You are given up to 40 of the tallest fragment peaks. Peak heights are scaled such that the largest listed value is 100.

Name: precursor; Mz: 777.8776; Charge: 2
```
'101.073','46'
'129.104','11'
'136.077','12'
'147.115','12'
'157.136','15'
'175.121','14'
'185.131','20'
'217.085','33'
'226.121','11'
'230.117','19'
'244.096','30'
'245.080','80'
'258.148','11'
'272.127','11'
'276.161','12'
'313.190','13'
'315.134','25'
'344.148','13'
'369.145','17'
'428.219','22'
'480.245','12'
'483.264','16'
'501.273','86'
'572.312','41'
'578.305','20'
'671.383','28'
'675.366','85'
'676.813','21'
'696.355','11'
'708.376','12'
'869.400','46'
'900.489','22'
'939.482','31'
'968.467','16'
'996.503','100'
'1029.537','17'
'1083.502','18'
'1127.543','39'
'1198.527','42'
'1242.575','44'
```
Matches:
* IAQDMGYTPNFAAR	very likely
Formula: C68H103N19O21S; Calculated monoisotopic mass: 1553.7297 Da; Mass error: +7.1 ppm; Share of listed intensity explained: 43%; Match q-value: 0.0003; Stretches of unproven order: I1-A2, Y7-T8, P9-A13
Peak annotations: y1 at 175.121, y6 at 675.366, y8 at 939.482, y9 at 996.503, y10 at 1127.543, y11 at 1242.575, b2 at 185.131, b3 at 313.190, b4 at 428.219, y12-18^2+ at 676.813, a2 at 157.136, internal AQD at 315.134, Q immonium at 101.073, Y immonium at 136.077
Probably co-isolated: DEIDDVSDDYIEK, 2+, precursor 778.35. Ions: y1 at 147.115, b2 at 245.080, y2 at 276.161, y7 at 869.400, y8 at 968.467, y9 at 1083.502, y10 at 1198.527

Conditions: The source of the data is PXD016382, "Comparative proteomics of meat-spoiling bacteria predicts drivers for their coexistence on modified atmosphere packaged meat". Conditions of this sample: material: bacterial cells; medium: meat simulation medium; time: exponential growth phase. The proteins had been digested by trypsin. Spectra from Q Exactive HF-X, fragmentation method HCD.